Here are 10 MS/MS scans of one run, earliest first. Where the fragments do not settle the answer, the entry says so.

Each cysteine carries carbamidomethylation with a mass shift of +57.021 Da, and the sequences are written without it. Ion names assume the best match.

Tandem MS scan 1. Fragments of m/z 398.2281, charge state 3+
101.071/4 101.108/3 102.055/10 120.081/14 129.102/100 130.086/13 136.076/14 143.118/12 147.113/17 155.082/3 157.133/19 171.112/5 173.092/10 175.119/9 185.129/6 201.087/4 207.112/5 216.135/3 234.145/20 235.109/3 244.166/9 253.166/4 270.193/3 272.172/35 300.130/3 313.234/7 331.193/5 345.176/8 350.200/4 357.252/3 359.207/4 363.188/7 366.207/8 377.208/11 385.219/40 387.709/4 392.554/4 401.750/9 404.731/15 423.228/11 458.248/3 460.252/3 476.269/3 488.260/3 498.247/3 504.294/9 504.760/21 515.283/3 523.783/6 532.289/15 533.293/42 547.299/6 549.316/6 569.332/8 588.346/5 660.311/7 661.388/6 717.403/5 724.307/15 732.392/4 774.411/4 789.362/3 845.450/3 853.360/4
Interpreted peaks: y1 +K 147.113; y2 +S 234.145; y3 +E 363.188; y4 +I 476.269; y5 +G 533.293; y6 +K 661.388; y6++ 331.193; y7++ +F 404.731; b2 +IR 270.193; b3 +D 385.219; b4 +F 532.289; b6 +KG 717.403; b6++ 359.207; b9++ +IES 523.783; y1-H2O 129.102; y1-NH3 130.086; y2-H2O 216.135; y3-H2O 345.176; y3-H2O++ 173.092; y5-H2O 515.283; b2-NH3 253.166; b6-H2O++ 350.200; a4 504.294; parent-NH3+++ 392.554; int RDFK 547.299; imm(K) 101.108; imm(E) 102.055; imm(F) 120.081
Putative IDs: {"IRDFKGIESK": "99%"}
Order taken from the database: I1-R2
Probable co-eluting peptide: ALYAGEKVADR (3+, m/z 398.22): y1 175.119; b2 185.129; y4 460.252; y5 588.346; y7 774.411; y8 845.450

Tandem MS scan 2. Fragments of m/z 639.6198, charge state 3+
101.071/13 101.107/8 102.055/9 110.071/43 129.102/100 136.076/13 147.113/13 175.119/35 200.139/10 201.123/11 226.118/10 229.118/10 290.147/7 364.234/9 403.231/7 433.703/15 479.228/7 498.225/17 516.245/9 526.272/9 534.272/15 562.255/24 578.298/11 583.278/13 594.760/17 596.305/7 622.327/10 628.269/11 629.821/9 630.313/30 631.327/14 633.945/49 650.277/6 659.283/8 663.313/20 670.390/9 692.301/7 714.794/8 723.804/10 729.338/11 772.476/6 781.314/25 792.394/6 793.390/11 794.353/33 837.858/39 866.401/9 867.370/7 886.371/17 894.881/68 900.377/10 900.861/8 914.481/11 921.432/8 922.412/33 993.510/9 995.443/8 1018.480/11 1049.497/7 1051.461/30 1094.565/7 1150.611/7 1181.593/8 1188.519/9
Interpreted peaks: y1 +R 175.119; y2 +D 290.147; y3 +I 403.231; y4 +M 534.272; y5 +E 663.313; y6 +M 794.353; y7 +Q 922.412; y8 +E 1051.461; y9 +H 1188.519; y9++ 594.760; y10++ +E 659.283; y11++ +E 723.804; y12++ +D 781.314; y13++ +L 837.858; y14++ +N 894.881; b6 729.338; b7 +H 866.401; b7++ 433.703; b8 +E 995.443; b8++ 498.225; b9++ +Q 562.255; b11++ +ME 692.301; y10-H2O++ 650.277; y11-H2O++ 714.794; y14-NH3++ 886.371; b2-NH3 226.118; b5-NH3 583.278; a1 101.107; parent-NH3+++ 633.945; int LD-CO 201.123; int LD 229.118; imm(Q) 101.071; imm(E) 102.055; imm(H) 110.071
Putative IDs: {"KNLDEEHEQMEMIDR": "99%"}
Order taken from the database: none

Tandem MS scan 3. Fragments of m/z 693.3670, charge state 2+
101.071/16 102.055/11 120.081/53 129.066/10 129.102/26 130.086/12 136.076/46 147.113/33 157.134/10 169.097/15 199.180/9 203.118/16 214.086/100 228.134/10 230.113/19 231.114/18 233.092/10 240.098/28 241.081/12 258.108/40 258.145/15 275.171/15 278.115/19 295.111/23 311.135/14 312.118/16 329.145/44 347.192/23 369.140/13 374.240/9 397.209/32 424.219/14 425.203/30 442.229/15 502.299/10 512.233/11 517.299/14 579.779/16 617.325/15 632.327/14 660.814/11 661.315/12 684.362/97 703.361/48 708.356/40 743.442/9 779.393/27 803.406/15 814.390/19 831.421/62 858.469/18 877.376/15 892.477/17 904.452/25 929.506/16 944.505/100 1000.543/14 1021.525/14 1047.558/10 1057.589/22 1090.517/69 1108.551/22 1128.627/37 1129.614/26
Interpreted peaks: y1 +K 147.113; y3 +AE 347.192; y5 +AV 517.299; y6 +D 632.327; y7 +A 703.361; y8 +Q 831.421; y9 +L 944.505; y10 +I 1057.589; y11 +A 1128.627; b2 +QE 258.108; b3 +A 329.145; b4 +I 442.229; y1-H2O 129.102; y1-NH3 130.086; y2-H2O 258.145; y8-NH3 814.390; b2-H2O 240.098; b2-NH3 241.081; b3-H2O 311.135; b3-NH3 312.118; b4-H2O 424.219; b4-NH3 425.203; b10-H2O 1021.525; a1 101.071; a2 230.113; parent-H2O++ 684.362; imm(E) 102.055
Putative IDs: {"QEAILQADAVAEK": "99%"}
Order taken from the database: Q1-E2, A9-V10, A11-E12
Probable co-eluting peptide: FM(ox)GETWDQVQK (2+, m/z 692.81): y2 275.171; b2 295.111; y3 374.240; y4 502.299; y5 617.325; y6 803.406; y7 904.452; y9 1090.517

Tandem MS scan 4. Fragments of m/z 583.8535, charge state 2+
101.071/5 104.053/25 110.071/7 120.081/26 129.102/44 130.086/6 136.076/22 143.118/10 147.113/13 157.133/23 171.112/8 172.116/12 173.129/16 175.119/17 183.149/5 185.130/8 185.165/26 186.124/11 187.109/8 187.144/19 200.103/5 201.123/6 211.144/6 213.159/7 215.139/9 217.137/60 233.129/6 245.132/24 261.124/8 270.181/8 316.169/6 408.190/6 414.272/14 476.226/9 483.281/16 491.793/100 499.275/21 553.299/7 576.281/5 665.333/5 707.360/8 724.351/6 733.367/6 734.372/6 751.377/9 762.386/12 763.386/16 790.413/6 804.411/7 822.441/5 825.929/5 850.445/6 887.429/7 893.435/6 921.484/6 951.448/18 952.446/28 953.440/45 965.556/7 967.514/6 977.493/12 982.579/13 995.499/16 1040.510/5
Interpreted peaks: y1 +R 175.119; y8 982.579; y8++ 491.793; b2 +AI 185.130; y8-NH3 965.556; y8-NH3++ 483.281; a2 157.133; int PLIND 553.299
Putative IDs: {"AIPLINDVRR": "60%"}

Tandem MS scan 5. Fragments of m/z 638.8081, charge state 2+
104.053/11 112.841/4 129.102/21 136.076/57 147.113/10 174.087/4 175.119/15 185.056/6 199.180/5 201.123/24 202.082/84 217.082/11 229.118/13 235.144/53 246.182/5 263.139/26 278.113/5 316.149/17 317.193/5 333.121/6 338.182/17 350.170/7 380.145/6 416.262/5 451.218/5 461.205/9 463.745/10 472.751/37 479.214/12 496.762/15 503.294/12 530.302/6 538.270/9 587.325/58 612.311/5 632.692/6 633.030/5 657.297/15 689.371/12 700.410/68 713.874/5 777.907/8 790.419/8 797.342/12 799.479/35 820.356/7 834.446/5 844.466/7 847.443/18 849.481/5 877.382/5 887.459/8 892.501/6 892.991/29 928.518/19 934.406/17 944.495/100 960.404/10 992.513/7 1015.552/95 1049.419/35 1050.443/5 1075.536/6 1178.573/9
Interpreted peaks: y1 +R 175.119; y3 +AA 317.193; y4 +V 416.262; y5 +S 503.294; y6 +W 689.371; y7 +T 790.419; y8 +G 847.443; y9 +P 944.495; y9++ 472.751; y10 +M 1075.536; y10++ 538.270; b2 +SN 202.082; b3 +M 333.121; y9-H2O++ 463.745; b2-NH3 185.056; a2 174.087; imm(M) 104.053
Putative IDs: {"SNMPGTWSVAAR": "99%"}
Order taken from the database: S1-N2
Probable co-eluting peptide: VYSEVIGNIQR (2+, m/z 639.35): b2 263.139; b3 350.170; b4 479.214; y4 530.302; y5 587.325; y6 700.410; y7 799.479; y8 928.518; y9 1015.552

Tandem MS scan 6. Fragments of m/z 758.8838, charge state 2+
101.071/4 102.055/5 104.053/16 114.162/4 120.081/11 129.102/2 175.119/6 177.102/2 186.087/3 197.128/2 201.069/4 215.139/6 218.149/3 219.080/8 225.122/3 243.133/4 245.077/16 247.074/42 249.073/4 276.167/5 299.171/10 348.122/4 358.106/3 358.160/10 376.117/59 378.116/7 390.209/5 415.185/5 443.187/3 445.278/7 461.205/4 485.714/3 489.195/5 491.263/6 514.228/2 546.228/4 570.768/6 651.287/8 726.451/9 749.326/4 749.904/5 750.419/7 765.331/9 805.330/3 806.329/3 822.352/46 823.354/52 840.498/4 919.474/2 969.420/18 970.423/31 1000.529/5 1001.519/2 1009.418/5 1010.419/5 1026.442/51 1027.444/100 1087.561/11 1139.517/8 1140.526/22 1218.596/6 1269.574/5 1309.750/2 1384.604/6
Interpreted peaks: y2 +AK 218.149; y5 +GGI 445.278; y8 +PAI 726.451; y9 +N 840.498; y10 +C 1000.529; y11 +S 1087.561; y12 +M 1218.596; b3 +IGQ 299.171; y1-H2O 129.102; imm(Q) 101.071; imm(M) 104.053
Putative IDs: {"IGQMSCNPAIGGIAK": "90%"}
Order taken from the database: I1-Q3, P8-I10, G11-I13, A14-K15
Probable co-eluting peptide: MDELGFGNCTNTR (2+, m/z 757.82): y1 175.119; b2 247.074; y2 276.167; b3 376.117; y3 390.209; b5 546.228; y5 651.287; y6 765.331; y7 822.352; y8 969.420; y9 1026.442

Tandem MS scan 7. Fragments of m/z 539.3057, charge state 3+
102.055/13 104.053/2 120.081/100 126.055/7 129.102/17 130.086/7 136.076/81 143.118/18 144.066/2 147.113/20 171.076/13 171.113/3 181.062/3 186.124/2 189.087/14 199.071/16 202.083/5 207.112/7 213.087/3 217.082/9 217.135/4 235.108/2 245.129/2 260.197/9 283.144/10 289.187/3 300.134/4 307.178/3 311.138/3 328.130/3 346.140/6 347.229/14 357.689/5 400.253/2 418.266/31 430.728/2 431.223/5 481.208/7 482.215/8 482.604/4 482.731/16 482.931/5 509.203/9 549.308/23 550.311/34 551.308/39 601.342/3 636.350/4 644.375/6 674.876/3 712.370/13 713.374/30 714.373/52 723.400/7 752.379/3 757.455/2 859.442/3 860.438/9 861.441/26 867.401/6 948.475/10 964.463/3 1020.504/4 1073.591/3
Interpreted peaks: y1 +K 147.113; y3 +AA 289.187; y6 +NQI 644.375; y7 +L 757.455; y10 +GQM 1073.591; y11++ +K 601.342; y12++ +F 674.876; y13++ +P 723.400; y13+++ 482.604; b2 +GI 171.113; b8 859.442; y1-H2O 129.102; y1-NH3 130.086; a2 143.118; imm(M) 104.053; imm(F) 120.081
Putative IDs: {"GIPFKGQMLNQIAAK": "99%"}
Order taken from the database: G1-I2, G6-M8, N10-I12
Probable co-eluting peptide: ESFYMASLK (2+, m/z 538.26): b2 217.082; y2 260.197; y3 347.229; y4 418.266; y5 549.308; y6 712.370

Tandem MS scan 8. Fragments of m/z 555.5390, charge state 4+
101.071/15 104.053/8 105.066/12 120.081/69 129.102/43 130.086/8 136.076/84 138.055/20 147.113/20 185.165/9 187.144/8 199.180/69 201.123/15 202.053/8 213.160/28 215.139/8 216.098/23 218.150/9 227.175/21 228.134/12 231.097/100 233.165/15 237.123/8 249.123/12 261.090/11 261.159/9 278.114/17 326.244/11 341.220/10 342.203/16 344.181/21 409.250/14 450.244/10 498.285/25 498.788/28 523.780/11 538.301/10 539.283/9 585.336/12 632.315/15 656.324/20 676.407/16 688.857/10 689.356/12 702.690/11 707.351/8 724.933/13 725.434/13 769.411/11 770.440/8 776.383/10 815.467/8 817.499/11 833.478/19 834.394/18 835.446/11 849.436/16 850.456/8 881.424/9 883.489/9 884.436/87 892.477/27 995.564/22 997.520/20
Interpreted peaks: y1 +K 147.113; y2 +A 218.150; y7 817.499; y7++ 409.250; y11++ 632.315; y12++ +L 688.857; y18+++ 702.690; y1-H2O 129.102; y1-NH3 130.086; y2-NH3 201.123; imm(Q) 101.071; imm(F) 120.081; y12++ isotope 689.356
Putative IDs: {"LPKDNQFLEDSDPNKFIAK": "90%"}
Order taken from the database: P2-F7, E9-D12, P13-I17

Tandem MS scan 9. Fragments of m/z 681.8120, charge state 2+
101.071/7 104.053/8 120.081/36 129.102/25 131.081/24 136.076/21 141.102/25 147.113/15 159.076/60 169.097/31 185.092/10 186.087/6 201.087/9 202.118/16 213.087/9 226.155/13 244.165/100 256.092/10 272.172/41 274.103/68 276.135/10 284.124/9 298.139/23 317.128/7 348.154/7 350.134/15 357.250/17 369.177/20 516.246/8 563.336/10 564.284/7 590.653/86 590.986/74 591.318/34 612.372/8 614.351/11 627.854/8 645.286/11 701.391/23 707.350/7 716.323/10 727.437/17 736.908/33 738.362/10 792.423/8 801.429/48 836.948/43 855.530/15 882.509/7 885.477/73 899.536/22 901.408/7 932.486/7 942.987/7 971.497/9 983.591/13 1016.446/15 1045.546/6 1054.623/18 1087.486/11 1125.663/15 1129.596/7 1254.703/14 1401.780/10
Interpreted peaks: y1 +K 147.113; y7 738.362; y8 +Y 901.408; y9 +D 1016.446; y10 +A 1087.486; b3 +AGF 276.135; y1-H2O 129.102; a2 101.071; imm(M) 104.053; imm(F) 120.081; imm(Y) 136.076
Putative IDs: {"AGFADYFMGAGQK": "90%"}
Order taken from the database: A1-F3, F7-Q12
Probable co-eluting peptide: TGDPAEAFEAAQKLQELPK (3+, m/z 681.69): b2 159.076; y2 244.165; b3 274.103; y3 357.250; y5 614.351; y6 727.437; y7 855.530; y8 983.591; y9 1054.623; y10 1125.663; y11 1254.703; y12 1401.780

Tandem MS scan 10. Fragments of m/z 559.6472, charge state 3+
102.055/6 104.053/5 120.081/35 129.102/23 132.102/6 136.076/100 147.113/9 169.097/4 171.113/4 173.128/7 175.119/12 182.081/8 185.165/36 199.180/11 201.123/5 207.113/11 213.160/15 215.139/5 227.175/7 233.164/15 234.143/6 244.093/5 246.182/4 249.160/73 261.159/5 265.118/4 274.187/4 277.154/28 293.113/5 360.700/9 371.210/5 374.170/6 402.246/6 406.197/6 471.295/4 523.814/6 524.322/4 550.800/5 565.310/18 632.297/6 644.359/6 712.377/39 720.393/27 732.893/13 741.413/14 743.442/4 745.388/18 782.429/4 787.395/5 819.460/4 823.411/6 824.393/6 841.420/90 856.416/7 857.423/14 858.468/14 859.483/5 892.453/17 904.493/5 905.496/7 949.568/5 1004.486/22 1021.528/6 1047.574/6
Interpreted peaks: y1 +K 147.113; y2 +S 234.143; y6 720.393; y6++ 360.700; y7 +V 819.460; y9 +DI 1047.574; y13++ 732.893; y14++ +V 782.429; b2 +IV 213.160; b7 745.388; b8 +I 858.468; y1-H2O 129.102; a2 185.165; int PEF 374.170; imm(E) 102.055; imm(M) 104.053; imm(F) 120.081
Putative IDs: {"IVSAMKDIVPEFISK": "99%"}
Order taken from the database: S3-K6, P10-I13

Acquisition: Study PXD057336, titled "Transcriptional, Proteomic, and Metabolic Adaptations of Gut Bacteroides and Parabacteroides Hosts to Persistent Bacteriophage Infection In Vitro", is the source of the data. Proteolytic enzyme: trypsin. Spectra from Orbitrap Exploris 480, fragmentation method HCD.